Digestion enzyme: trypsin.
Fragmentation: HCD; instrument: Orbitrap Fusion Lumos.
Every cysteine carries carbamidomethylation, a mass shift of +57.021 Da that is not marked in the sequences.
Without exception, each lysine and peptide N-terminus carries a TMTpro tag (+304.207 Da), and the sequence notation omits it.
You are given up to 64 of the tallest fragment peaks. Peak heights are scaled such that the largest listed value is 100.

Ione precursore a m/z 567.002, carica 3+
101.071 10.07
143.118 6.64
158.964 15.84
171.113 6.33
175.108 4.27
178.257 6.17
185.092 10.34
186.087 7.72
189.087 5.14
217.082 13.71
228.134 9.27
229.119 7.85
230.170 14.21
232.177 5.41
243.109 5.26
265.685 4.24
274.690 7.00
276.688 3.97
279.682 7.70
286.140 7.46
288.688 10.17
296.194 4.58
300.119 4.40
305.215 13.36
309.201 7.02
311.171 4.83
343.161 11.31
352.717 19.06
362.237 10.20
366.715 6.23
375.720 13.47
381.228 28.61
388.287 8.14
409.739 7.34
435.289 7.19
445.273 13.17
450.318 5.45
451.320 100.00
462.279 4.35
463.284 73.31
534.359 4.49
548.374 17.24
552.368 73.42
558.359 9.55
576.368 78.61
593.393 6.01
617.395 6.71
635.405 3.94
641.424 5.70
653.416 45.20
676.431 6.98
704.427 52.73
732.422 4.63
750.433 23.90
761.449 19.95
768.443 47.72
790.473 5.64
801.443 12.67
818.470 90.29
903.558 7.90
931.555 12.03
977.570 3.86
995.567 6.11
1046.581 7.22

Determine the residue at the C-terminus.
K (lysine).

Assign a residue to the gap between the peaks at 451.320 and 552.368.
The distance between the peaks is 101.048, which fits the residue mass of threonine (T), 101.048.

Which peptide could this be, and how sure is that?
* GTIQGGLDTTK [99%]

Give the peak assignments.
m/z 451.320: y1
m/z 552.368: y2
m/z 276.688: y2²⁺
m/z 653.416: y3
m/z 768.443: y4
m/z 995.567: y7
m/z 362.237: b1
m/z 463.284: b2
m/z 576.368: b3
m/z 704.427: b4
m/z 761.449: b5
m/z 818.470: b6
m/z 931.555: b7
m/z 1046.581: b8
m/z 534.359: y2-H2O
m/z 635.405: y3-H2O
m/z 750.433: y4-H2O
m/z 375.720: y4-H2O²⁺
m/z 445.273: b2-H2O
m/z 558.359: b3-H2O
m/z 801.443: b6-NH3
m/z 435.289: a2
m/z 548.374: a3
m/z 676.431: a4
m/z 790.473: a6
m/z 903.558: a7
m/z 143.118: GL-CO internal
m/z 171.113: GL internal
m/z 186.087: QG internal
m/z 189.087: DT-CO internal
m/z 217.082: DT internal
m/z 228.134: GGL internal
m/z 229.119: LD internal
m/z 243.109: QGG internal
m/z 286.140: GLD internal
m/z 343.161: GGLD internal
m/z 101.071: immonium Q
m/z 305.215: whole tag

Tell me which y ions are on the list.
y1, y2, y3, y4 and y7.

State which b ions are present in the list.
b1, b2, b3, b4, b5, b6, b7 and b8.